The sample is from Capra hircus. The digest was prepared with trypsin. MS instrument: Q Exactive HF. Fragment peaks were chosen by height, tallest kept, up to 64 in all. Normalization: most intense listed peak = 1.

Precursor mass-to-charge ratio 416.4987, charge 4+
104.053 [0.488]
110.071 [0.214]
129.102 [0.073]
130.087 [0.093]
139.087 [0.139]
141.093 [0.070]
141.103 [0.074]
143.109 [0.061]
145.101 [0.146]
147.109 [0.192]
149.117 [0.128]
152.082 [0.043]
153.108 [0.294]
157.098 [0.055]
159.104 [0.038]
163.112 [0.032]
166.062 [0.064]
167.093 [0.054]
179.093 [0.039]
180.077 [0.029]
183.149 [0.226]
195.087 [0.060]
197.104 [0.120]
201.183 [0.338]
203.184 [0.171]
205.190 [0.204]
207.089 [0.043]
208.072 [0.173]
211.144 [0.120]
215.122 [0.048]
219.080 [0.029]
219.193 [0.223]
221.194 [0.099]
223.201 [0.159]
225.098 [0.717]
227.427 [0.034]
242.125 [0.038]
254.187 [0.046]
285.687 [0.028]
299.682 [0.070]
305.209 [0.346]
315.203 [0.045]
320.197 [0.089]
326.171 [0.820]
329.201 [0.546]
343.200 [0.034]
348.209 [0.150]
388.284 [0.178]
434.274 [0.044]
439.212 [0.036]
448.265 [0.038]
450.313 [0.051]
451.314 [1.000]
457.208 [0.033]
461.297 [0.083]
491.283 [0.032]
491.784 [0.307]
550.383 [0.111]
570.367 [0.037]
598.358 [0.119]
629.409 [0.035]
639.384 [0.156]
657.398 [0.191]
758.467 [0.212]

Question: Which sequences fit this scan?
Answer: {"SHK(+304.21)PLDMVK(+304.21)": "firm, 99%"}

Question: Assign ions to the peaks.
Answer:
y1	451.314
y2	550.383
b2	225.098
b3	657.398
b3 2+	329.201
b5 2+	434.274
b6 2+	491.784
b2-H2O	207.089
b3-H2O	639.384
b3-H2O 2+	320.197
a2	197.104
a3	629.409
int(PL-CO)	183.149
int(PL)	211.144
int(PLD)	326.171
int(PLDM)	457.208
int(HK(+304.21))	570.367
int(K(+304.21)PLD)	758.467
Imm-M	104.053
Imm-H	110.071

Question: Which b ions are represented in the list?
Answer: b2, b3, b5 and b6.